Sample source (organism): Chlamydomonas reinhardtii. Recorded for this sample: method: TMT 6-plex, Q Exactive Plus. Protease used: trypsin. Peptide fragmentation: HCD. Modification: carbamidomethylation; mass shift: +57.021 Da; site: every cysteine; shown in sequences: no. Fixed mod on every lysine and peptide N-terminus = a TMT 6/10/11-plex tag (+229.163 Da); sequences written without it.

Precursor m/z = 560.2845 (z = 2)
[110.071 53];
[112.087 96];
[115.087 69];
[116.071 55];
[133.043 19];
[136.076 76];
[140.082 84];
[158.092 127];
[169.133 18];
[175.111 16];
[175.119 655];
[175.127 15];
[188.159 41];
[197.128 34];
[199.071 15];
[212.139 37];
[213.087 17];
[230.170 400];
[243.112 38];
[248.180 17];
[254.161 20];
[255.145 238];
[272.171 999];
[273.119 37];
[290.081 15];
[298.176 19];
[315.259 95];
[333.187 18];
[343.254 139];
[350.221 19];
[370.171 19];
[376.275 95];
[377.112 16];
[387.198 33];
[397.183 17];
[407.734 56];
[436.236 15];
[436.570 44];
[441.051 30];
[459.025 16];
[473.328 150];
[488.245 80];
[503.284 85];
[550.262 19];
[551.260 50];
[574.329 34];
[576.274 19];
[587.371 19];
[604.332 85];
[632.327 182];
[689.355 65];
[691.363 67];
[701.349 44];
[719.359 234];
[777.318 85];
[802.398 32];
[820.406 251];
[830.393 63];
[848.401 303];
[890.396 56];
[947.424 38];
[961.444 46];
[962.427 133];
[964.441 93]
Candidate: LCESEPR
Posterior probability: 98%
Modified residues: only the fixed ones
Calculated monoisotopic mass: 1118.5593 Da
Matched intensity: 71%
Cleavages seen: 6 of 6
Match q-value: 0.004
Protein match: Uncharacterized protein (CHLRE_12g555950v5, A0A2K3D5V4)
Annotated peaks: 272.171 y2, 175.119 y1, 230.170 whole tag, 848.401 b5, 820.406 a5, 255.145 y2-NH3, 719.359 b4, 632.327 b3, 343.254 b1, 158.092 y1-NH3, 112.087 imm. R-NH3, 315.259 a1, 604.332 a3, 503.284 b2, 777.318 y6, 488.245 y4, 691.363 a4, 830.393 b5-H2O, 701.349 b4-H2O, 254.161 y2-H2O, 133.043 imm. C(cam), 377.112 internal CES, 290.081 internal CE